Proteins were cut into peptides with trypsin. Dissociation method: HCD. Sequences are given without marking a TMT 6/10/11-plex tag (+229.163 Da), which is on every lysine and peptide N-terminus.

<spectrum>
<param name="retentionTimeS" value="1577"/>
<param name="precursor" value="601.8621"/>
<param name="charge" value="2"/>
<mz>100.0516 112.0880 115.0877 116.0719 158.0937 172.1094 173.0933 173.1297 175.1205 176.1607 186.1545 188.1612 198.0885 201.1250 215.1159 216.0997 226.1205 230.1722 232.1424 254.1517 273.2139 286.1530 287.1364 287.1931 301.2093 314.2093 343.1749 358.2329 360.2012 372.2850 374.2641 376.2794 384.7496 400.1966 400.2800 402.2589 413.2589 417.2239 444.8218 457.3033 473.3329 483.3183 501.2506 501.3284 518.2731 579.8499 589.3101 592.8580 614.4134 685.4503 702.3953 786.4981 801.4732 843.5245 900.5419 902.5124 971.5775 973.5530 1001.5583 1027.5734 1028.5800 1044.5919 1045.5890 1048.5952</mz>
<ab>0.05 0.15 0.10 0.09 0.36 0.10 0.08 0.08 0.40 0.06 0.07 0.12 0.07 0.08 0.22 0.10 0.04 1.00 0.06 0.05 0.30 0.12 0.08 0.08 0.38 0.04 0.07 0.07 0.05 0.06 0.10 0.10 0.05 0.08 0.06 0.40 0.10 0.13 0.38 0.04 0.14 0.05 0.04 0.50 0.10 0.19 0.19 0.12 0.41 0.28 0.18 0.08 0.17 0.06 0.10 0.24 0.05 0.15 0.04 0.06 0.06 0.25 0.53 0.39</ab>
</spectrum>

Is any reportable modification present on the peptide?
Negative.

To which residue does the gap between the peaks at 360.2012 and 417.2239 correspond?
It works out to 57.0227, which fits glycine (G) (residue mass 57.0215).

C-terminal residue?
Arginine, symbol R.

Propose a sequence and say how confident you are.
ATVLATGGAGR
P(correct): 0.99
Competing matches: -

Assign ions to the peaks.
175.1205	y1
232.1424	y2
360.2012	y4
417.2239	y5
518.2731	y6
589.3101	y7
702.3953	y8
902.5124	y10
301.2093	b1
402.2589	b2
501.3284	b3
614.4134	b4
685.4503	b5
786.4981	b6
843.5245	b7
900.5419	b8
971.5775	b9
158.0937	y1-NH3
215.1159	y2-NH3
286.1530	y3-NH3
343.1749	y4-NH3
400.1966	y5-NH3
501.2506	y6-NH3
483.3183	b3-H2O
273.2139	a1
374.2641	a2
473.3329	a3
592.8580	parent-H2O(2+)
173.0933	internal AT
173.1297	internal TV-CO
198.0885	internal TGG-H2O
201.1250	internal TV
216.0997	internal TGG
287.1364	internal ATGG
314.2093	internal TVL
112.0880	imm R-NH3
230.1722	intact tag